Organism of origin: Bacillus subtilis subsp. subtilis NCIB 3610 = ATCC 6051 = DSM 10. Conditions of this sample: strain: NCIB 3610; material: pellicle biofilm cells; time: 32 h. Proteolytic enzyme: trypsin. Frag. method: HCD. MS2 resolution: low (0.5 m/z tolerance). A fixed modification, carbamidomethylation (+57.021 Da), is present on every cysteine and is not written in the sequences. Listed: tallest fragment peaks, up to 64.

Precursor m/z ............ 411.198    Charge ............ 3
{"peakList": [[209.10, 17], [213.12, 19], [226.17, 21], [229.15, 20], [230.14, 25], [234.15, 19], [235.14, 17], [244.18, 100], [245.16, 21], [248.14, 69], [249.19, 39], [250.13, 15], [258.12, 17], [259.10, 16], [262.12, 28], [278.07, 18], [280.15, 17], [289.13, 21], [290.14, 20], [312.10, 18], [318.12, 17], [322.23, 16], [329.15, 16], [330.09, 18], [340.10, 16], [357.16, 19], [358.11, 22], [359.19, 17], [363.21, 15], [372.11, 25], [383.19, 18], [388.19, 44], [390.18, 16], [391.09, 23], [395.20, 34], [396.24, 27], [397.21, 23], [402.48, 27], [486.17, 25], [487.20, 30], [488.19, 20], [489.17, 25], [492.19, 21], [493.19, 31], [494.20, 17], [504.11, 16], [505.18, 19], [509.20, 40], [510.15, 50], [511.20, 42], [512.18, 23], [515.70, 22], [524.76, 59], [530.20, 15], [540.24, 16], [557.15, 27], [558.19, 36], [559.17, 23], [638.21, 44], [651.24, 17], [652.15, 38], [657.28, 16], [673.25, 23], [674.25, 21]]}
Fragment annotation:
244.18 → y2
Possible identities:
1. YAHLEQMDPK - 90%
Chemical formula: C54H82N14O17S
Calculated mass: 1230.5703 Da
Matched intensity: 6%
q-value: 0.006
Precursor neutral mass: 1230.572 Da
Stretches of unproven order: Y1-D8, P9-K10